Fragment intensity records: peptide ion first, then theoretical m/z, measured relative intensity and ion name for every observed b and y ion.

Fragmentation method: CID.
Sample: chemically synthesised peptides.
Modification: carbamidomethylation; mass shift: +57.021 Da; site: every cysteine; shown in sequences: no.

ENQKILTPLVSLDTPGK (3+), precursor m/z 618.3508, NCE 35
244.093=2 <b2+>
301.187=16 <y3+>
315.676=2 <y6++>
359.193=4 <y7++>
363.711=2 <b6++>
402.235=12 <y4+>
408.727=10 <y8++>
414.235=6 <b7++>
462.761=6 <b8++>
500.246=3 <b4+>
513.795=100 <y10++>
517.262=36 <y5+>
519.303=13 <b9++>
564.319=32 <y11++>
568.837=31 <b10++>
612.353=1 <b11++>
630.346=22 <y6+>
668.895=13 <b12++>
677.403=5 <y13++>
717.378=66 <y7+>
726.414=16 <b6+>
741.451=4 <y14++>
776.933=13 <b14++>
805.480=17 <y15++>
816.446=36 <y8+>
825.459=2 <b15++>
827.462=20 <b7+>
853.970=3 <b16++>
929.530=3 <y9+>
1026.583=17 <y10+>
1037.599=2 <b9+>
1127.631=2 <y11+>

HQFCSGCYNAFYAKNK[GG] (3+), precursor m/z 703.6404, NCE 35
261.156=5 <y1+>
266.125=2 <b2+>
359.142=1 <b6++>
369.201=4 <y5++>
375.199=8 <y2+>
413.193=3 <b3+>
439.158=1 <b7++>
442.735=8 <y6++>
478.253=4 <y7++>
503.294=15 <y3+>
520.689=4 <b8++>
535.275=3 <y8++>
573.224=7 <b4+>
574.331=43 <y4+>
577.711=9 <b9++>
613.229=100 <b10++>
616.807=4 <y9++>
660.256=9 <b5+>
686.763=22 <b11++>
717.277=4 <b6+>
725.333=2 <y11++>
737.394=59 <y5+>
768.849=12 <y12++>
803.814=10 <b13++>
848.864=2 <y13++>
867.861=5 <b14++>
877.308=13 <b7+>
884.462=37 <y6+>
922.398=11 <y14++>
924.883=7 <b15++>
955.500=10 <y7+>
986.427=4 <y15++>
1040.371=5 <b8+>
1069.542=3 <y8+>
1154.414=4 <b9+>
1225.451=11 <b10+>
1372.520=3 <b11+>

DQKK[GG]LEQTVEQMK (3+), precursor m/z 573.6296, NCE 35
203.610=1 <y3++>
244.093=9 <b2+>
278.153=3 <y2+>
364.208=5 <b5++>
368.189=3 <y6++>
372.188=5 <b3+>
406.212=7 <y3+>
428.730=13 <b6++>
432.218=7 <y7++>
492.759=21 <b7++>
496.740=6 <y8++>
535.254=100 <y4+>
543.283=19 <b8++>
553.282=11 <y9++>
592.817=10 <b9++>
614.326=7 <b4+>
634.323=23 <y5+>
657.338=7 <b10++>
674.350=13 <y10++>
721.368=13 <b11++>
727.410=13 <b5+>
735.371=32 <y6+>
738.398=24 <y11++>
786.888=16 <b12++>
802.427=14 <y12++>
856.452=8 <b6+>
863.429=12 <y7+>
984.511=1 <b7+>
992.472=4 <y8+>

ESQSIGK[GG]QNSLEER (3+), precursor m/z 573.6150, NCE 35
175.119=1 <y1+>
304.162=6 <y2+>
317.164=2 <y5++>
374.185=3 <y6++>
422.712=2 <b7++>
432.173=1 <b4+>
433.204=19 <y3+>
438.215=8 <y7++>
486.741=2 <b8++>
543.762=2 <b9++>
545.257=4 <b5+>
546.288=18 <y4+>
559.283=10 <y8++>
587.794=100 <y9++>
633.320=13 <y5+>
644.336=15 <y10++>
687.852=18 <y11++>
708.342=1 <b12++>
747.363=16 <y6+>
751.882=7 <y12++>
795.398=1 <y13++>
875.422=4 <y7+>

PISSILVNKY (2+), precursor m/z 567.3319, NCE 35
182.081=25 <y1+>
211.144=19 <b2+>
298.176=9 <b3+>
310.176=12 <y2+>
375.231=16 <y6++>
385.208=12 <b4+>
418.747=6 <y7++>
424.219=22 <y3+>
462.263=19 <y8++>
476.795=100 <b9++>
498.292=12 <b5+>
523.287=34 <y4+>
611.376=34 <b6+>
636.372=38 <y5+>
710.445=28 <b7+>
749.456=9 <y6+>
824.488=16 <b8+>
836.488=12 <y7+>
923.520=100 <y8+>
952.583=38 <b9+>
1036.604=6 <y9+>

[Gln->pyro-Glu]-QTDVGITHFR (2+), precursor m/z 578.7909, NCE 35
175.119=2 <y1+>
322.187=16 <y2+>
328.114=3 <b3+>
337.193=2 <y5++>
365.703=17 <y6++>
415.238=50 <y7++>
427.182=19 <b4+>
459.246=25 <y3+>
472.751=4 <y8++>
484.204=50 <b5+>
560.294=100 <y4+>
597.288=5 <b6+>
673.378=11 <y5+>
698.336=8 <b7+>
730.399=58 <y6+>
829.468=1 <y7+>
835.394=7 <b8+>
982.463=5 <b9+>

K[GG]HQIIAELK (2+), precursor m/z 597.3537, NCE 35
230.642=7 <y4++>
260.197=38 <y2+>
311.177=5 <b4++>
343.726=2 <y6++>
380.204=42 <b2+>
389.239=27 <y3+>
403.238=8 <b6++>
407.755=5 <y7++>
460.277=45 <y4+>
467.759=18 <b7++>
476.285=37 <y8++>
508.263=32 <b3+>
524.301=25 <b8++>
573.361=36 <y5+>
621.347=13 <b4+>
686.445=28 <y6+>
734.431=46 <b5+>
805.468=60 <b6+>
814.503=64 <y7+>
934.510=100 <b7+>
951.562=41 <y8+>
1047.595=48 <b8+>

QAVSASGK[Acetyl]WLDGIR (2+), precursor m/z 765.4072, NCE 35
288.203=2 <y2+>
299.171=16 <b3+>
345.224=40 <y3+>
386.203=4 <b4+>
457.241=8 <b5+>
460.251=47 <y4+>
493.775=1 <y8++>
537.291=4 <y9++>
544.273=5 <b6+>
572.809=7 <y10++>
573.336=40 <y5+>
593.299=1 <b11++>
601.294=7 <b7+>
616.325=22 <y11++>
621.809=1 <b12++>
665.859=22 <y12++>
701.378=7 <y13++>
759.415=67 <y6+>
771.400=2 <b8+>
929.520=20 <y7+>
957.479=11 <b9+>
986.542=57 <y8+>
1070.563=18 <b10+>
1073.574=100 <y9+>
1144.611=28 <y10+>
1185.590=20 <b11+>
1231.643=73 <y11+>
1242.611=3 <b12+>
1330.711=15 <y12+>
1355.695=26 <b13+>

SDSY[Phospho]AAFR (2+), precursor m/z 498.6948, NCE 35
175.119=16 <y1+>
203.066=25 <b2+>
290.098=8 <b3+>
322.187=35 <y2+>
393.224=26 <y3+>
397.665=100 <y6++>
455.179=13 <y7++>
464.262=49 <y4+>
533.128=10 <b4+>
604.165=33 <b5+>
675.202=9 <b6+>
707.291=30 <y5+>
794.323=86 <y6+>
822.271=9 <b7+>
909.350=2 <y7+>